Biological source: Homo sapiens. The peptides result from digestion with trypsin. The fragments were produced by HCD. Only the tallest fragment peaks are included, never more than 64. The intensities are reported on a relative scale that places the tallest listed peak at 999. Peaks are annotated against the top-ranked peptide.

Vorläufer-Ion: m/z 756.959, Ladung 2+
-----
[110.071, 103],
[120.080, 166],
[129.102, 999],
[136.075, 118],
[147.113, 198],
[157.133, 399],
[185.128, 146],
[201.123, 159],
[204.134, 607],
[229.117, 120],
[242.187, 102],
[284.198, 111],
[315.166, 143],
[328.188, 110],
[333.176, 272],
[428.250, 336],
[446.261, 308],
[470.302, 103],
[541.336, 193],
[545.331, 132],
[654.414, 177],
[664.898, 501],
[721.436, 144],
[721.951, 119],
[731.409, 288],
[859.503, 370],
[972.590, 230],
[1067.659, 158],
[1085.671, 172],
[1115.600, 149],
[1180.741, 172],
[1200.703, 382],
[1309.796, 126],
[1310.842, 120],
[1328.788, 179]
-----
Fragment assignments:
y1 +K	147.113
y2 +G	204.134
y3 +E	333.176
y4 +L	446.261
y5 +V	545.331
y6 +W	731.409
y7 +K	859.503
y8 +L	972.590
y9 +L	1085.671
y10 +D	1200.703
y11 +K	1328.788
y11++	664.898
y12++ +L	721.436
b2 +AL	185.128
b4 +KD	428.250
b5 +L	541.336
b6 +L	654.414
b9 +KWV	1067.659
b10 +L	1180.741
b11 +E	1309.796
y1-H2O	129.102
y3-H2O	315.166
a2	157.133
internal-DL-CO	201.123
internal-DL	229.117
internal-LK	242.187
Candidate peptides:
  ALKDLLKWVLEGK	99%
PTMs: none; Chemical formula: C72H121N17O18; Calculated mass: 1511.9076 Da; Bonds covered: 12 of 12; Source protein: Prostaglandin reductase 1 (PTGR1, Q14914); Taxon: Homo sapiens; Observed mass: 1511.903 Da; Order not shown by the fragments: none